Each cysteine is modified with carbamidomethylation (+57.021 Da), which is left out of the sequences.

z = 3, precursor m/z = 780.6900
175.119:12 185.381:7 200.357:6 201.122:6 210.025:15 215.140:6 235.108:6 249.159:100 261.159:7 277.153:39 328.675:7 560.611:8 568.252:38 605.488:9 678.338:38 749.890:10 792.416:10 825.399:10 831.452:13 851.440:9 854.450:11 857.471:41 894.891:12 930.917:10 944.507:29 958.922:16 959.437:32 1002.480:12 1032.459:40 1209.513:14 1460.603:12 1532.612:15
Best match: YLFGAGSIANHFFTMDFMDR
Match confidence: probable, 90%
Could also be: -
Molecular formula: C108H150N26O29S2 | Precursor mass error: -0.9 ppm | Share of listed intensity explained: 49% | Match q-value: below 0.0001 | Protein's organism: Caenorhabditis elegans | Precursor neutral mass: 2339.048 Da
Annotated peaks: {"y_1": 175.119, "int(SI)": 201.122, "a_2": 249.159, "int(LF)": 261.159, "b_2": 277.153, "y_4": 568.252, "y_15²⁺": 894.891, "y_17²⁺": 958.922, "y_18²⁺": 1032.459, "y_9": 1209.513, "y_11": 1460.603}

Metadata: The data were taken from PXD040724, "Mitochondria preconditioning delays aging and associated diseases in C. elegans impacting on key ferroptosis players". Sample: Caenorhabditis elegans. The study asks whether mild iron depletion, through frataxin silencing or the iron chelator bipyridine, protects C. elegans against hypoxia-, age- and proteotoxicity-induced neuromuscular decline, possibly by counteracting ferroptosis. Proteomics of worm lysates was used to examine the mechanism. About 4000 worms per sample lysed with a TissueLyser II, in-solution tryptic digestion, micro-SPE clean-up, LC-MS/MS on a Q Exactive. The sample was digested using trypsin. MS/MS acquired on Q Exactive.